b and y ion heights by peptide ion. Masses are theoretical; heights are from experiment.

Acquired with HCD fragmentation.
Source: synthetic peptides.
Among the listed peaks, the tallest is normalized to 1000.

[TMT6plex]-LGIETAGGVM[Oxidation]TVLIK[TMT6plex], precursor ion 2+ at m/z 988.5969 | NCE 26
343.254,308 b1+
376.276,1000 y1+
400.276,115 b2+
489.360,346 y2+
513.360,308 b3+
602.444,385 y3+
642.402,346 b4+
701.512,77 y4+
743.450,154 b5+
802.560,77 y5+
814.487,269 b6+
871.509,115 b7+
928.530,77 b8+
949.595,77 y6+
1027.599,115 b9+
1162.707,115 y9+
1233.744,38 y10+
1334.792,38 y11+

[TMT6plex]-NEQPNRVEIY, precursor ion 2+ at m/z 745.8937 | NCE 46
182.081,80 y1+
295.165,30 y2+
344.213,420 b1+
473.256,670 b2+
484.759,100 b6++
534.293,30 b7++
598.815,20 b8++
601.314,1000 b3+
679.377,60 y5+
698.367,40 b4+
812.410,210 b5+
890.473,130 y7+
1018.532,50 y8+

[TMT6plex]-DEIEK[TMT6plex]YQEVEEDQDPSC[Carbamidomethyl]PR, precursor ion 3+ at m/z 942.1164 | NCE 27
272.172,30 y2+
345.197,40 b1+
474.240,30 b2+
537.316,40 b5++
587.324,20 b3+
616.287,1000 y5+
618.847,60 b6++
682.877,80 b7++
716.366,40 b4+
731.314,20 y6+
747.398,170 b8++
796.932,130 b9++
859.373,140 y7+
861.454,110 b10++
925.975,90 b11++
974.400,30 y8+
983.488,250 b12++
1047.518,40 b13++
1054.991,30 y15++
1103.442,30 y9+
1105.031,990 b14++
1119.513,20 y16++
1176.055,10 y17++
1232.485,40 y10+
1325.615,10 b18++
1331.553,20 y11+